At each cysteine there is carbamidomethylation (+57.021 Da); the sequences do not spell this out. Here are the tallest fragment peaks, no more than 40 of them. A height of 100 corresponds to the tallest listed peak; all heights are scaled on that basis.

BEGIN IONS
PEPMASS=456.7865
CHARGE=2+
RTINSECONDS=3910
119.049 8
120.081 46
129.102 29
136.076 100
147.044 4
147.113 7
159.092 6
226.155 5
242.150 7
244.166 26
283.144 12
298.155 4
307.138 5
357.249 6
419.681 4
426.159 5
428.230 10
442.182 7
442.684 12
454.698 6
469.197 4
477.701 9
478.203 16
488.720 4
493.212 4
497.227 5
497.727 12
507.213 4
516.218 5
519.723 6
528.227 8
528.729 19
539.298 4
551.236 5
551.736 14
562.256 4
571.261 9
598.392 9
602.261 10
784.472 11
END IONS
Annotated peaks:
m/z 129.102: y1-H2O
m/z 147.113: y1
m/z 159.092: imm W
m/z 226.155: y2-H2O
m/z 244.166: y2
m/z 298.155: b2-NH3
m/z 357.249: y3
m/z 539.298: b4-NH3
m/z 598.392: y5
m/z 784.472: y6
Call: KWLQLPK
Assignment confidence: 0.99
Formula: C45H73N11O9
Calculated monoisotopic mass: 911.5593 Da
Precursor error: -0.9 ppm
Intensity explained: 23%
Bonds covered: 5 of 6
Observed mass: 911.558 Da
Cleavage: one end was not made by the enzyme
Order not fixed by the main ion series: L3-Q4

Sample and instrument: The sample analysed here came from Bos taurus. Experimental condition: material: rod outer segment membranes. Peptides were produced with trypsin as the protease. Fragment spectra were generated by HCD and measured on Orbitrap Exploris 480.